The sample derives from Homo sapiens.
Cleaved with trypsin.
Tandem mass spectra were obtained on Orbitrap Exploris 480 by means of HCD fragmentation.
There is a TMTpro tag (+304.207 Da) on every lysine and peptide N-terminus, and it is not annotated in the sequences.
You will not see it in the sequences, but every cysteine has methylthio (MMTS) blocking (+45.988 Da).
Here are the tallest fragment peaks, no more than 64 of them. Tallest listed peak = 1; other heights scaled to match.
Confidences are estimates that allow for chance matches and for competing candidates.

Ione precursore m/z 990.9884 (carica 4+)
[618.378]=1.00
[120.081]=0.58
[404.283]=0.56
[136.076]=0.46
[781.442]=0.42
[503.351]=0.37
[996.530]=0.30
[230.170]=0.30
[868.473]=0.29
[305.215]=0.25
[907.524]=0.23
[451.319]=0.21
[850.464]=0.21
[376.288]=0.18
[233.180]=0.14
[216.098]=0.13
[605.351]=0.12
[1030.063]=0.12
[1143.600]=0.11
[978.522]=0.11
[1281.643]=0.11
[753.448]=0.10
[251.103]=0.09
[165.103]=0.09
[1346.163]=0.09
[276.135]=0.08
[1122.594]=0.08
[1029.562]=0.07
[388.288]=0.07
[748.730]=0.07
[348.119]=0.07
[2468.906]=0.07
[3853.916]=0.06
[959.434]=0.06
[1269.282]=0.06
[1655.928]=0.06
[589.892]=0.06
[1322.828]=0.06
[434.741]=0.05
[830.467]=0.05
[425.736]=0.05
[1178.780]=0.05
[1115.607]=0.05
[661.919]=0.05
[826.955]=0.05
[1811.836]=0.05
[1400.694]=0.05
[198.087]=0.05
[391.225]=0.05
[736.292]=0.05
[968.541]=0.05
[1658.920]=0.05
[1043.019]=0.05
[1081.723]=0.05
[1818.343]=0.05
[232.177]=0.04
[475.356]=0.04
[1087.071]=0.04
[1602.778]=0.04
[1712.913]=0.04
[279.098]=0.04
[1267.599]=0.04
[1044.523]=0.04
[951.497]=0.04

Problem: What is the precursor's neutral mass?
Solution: A neutral mass of 3959.924 Da follows from (m/z − 1.00728) × 4.

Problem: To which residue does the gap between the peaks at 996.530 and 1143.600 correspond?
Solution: With a residue mass of 147.068, phenylalanine (F) matches the gap of 147.070.

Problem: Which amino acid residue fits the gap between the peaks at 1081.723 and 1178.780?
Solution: They sit 97.057 apart, and that matches proline (P) (residue mass 97.053).

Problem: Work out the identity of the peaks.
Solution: y1+ +K = 451.319, y4+ +PTK = 1081.723, y5+ +P = 1178.780, y5++ = 589.892, y7+ +SG = 1322.828, y7++ = 661.919, y11++ = 907.524, y11+++ = 605.351, y13++ +ED = 1029.562, y14++ +D = 1087.071, y15++ +A = 1122.594, y15+++ = 748.730, b1+ +V = 404.283, b2+ +V = 503.351, b3+ +D = 618.378, b4+ +Y = 781.442, b5+ +S = 868.473, b6+ +Q = 996.530, b7+ +F = 1143.600, b9+ +QE = 1400.694, b5-H2O+ = 850.464, b6-H2O+ = 978.522, a1+ = 376.288, a2+ = 475.356, a4+ = 753.448, a6+ = 968.541, a7+ = 1115.607, int. SQ-H2O = 198.087, int. SQ = 216.098, int. YS = 251.103, int. QF = 276.135, int. DY = 279.098, imm(F) = 120.081, imm(Y) = 136.076, whole tag = 305.215, y13++ isotope = 1030.063

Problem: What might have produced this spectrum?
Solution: VVDYSQFQESDDADEDYGRDSGPPTKK (near certain)

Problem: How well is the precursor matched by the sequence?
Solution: The theoretical m/z is 990.9943, which gives an error of -6.0 ppm.